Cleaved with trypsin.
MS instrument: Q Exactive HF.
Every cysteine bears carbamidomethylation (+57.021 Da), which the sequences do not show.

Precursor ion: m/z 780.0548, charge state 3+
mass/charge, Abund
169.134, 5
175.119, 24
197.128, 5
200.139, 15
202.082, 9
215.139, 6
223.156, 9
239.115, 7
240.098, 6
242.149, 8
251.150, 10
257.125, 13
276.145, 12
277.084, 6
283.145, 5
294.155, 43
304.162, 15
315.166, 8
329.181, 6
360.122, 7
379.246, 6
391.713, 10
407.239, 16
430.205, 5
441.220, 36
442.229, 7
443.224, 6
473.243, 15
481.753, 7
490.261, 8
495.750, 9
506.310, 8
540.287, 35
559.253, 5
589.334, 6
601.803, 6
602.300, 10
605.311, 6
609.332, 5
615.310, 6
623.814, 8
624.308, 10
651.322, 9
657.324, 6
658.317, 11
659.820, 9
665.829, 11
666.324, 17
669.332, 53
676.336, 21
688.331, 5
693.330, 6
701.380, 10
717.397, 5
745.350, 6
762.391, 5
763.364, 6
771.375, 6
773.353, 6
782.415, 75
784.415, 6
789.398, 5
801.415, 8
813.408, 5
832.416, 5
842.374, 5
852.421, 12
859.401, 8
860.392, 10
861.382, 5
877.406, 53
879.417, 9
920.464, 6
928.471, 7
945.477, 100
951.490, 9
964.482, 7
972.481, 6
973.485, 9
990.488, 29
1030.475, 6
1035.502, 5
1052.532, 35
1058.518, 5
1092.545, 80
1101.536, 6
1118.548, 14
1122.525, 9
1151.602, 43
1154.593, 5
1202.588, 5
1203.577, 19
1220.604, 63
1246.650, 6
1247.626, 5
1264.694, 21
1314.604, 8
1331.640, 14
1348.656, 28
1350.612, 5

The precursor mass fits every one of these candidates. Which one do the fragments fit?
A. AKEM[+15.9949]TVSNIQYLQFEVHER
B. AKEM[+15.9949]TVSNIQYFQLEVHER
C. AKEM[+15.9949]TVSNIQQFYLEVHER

AKEM[+15.9949]TVSNIQQFYLEVHER (C).

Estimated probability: 99%
What each peak is: 175.119 is y1, 304.162 is y2, 441.220 is y3, 540.287 is y4, 669.332 is y5, 782.415 is y6, 391.713 is y6++, 945.477 is y7, 473.243 is y7++, 1092.545 is y8, 1220.604 is y9, 1348.656 is y10, 200.139 is b2, 329.181 is b3, 676.336 is b6, 763.364 is b7, 877.406 is b8, 990.488 is b9, 495.750 is b9++, 1118.548 is b10, 623.814 is b11++, 651.322 is y5-H2O, 1202.588 is y9-H2O, 1203.577 is y9-NH3, 601.803 is y9-H2O++, 1331.640 is y10-NH3, 665.829 is y10-H2O++, 666.324 is y10-NH3++, 559.253 is b5-H2O, 658.317 is b6-H2O, 745.350 is b7-H2O, 813.408 is b8-CH4SO, 859.401 is b8-H2O, 430.205 is b8-H2O++, 972.481 is b9-H2O, 688.331 is b12-H2O++, 202.082 is int. SN, 242.149 is int. IQ, 257.125 is int. QQ, 277.084 is int. EM[+15.9949], 315.166 is int. SNI, 443.224 is int. SNIQ
Apparently also in the isolation window: GVHIVTVNEYLASR [z=2] - 294.155 is b3, 407.239 is b4, 506.310 is b5, 609.332 is y5, 852.421 is y7, 951.490 is y8, 1052.532 is y9, 1151.602 is y10, 1264.694 is y11